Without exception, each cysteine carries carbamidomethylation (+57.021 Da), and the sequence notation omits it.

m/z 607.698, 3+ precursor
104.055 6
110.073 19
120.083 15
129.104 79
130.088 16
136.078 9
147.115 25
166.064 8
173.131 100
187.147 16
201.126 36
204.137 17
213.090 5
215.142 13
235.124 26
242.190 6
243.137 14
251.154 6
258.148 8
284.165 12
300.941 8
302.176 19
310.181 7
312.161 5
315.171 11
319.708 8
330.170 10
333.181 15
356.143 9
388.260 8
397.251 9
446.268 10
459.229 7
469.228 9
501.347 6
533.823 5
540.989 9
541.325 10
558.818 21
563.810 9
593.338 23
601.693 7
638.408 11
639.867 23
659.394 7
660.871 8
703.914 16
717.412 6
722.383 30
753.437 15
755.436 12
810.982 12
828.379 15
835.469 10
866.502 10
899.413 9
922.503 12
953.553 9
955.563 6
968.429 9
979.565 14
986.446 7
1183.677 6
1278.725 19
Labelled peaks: [(110.073, "H immonium"), (129.104, "y1-H2O"), (130.088, "y1-NH3"), (147.115, "y1"), (173.131, "a2"), (187.147, "int(LT-CO)"), (201.126, "b2"), (213.090, "int(PD)"), (215.142, "int(LT)"), (242.190, "int(IK)"), (251.154, "int(HL)"), (258.148, "y2-NH3"), (284.165, "b3-H2O"), (302.176, "b3"), (319.708, "y5^2"), (388.260, "y3"), (397.251, "b4-H2O"), (501.347, "y4"), (533.823, "y9^2"), (540.989, "y14^3"), (541.325, "y14^3 iso1"), (601.693, "precursor-H2O^3"), (638.408, "y5"), (639.867, "y11^2"), (660.871, "b12^2"), (703.914, "y12^2"), (717.412, "b13^2"), (753.437, "y6"), (755.436, "b7"), (810.982, "y14^2"), (953.553, "y8"), (955.563, "b9"), (1183.677, "b11"), (1278.725, "y11")]
Peptide candidates:
1) SLTIKPDISIDHLLQK (prob. 99%)
Formula: C82H141N21O25
Calculated mass: 1820.0407 Da
Matched intensity: 61%
Bonds covered: 12 of 15
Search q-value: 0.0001
Precursor neutral mass: 1820.072 Da
Order taken from the database: S1-L2, P6-D7, L14-Q15
Further peaks fit a co-eluting peptide: MSHISTGGGASLEFIEGK (3+, m/z 607.64): y2 204.137, y3 333.181, b3 356.143, y4 446.268, b4 469.228, y5 593.338, y6 722.383, b9 828.379, y7 835.469, b10 899.413, y8 922.503, b11 986.446

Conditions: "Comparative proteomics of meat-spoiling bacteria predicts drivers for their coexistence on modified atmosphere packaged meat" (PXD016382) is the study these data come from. Proteins were digested with trypsin. MS instrument: Q Exactive HF-X | fragmentation: HCD.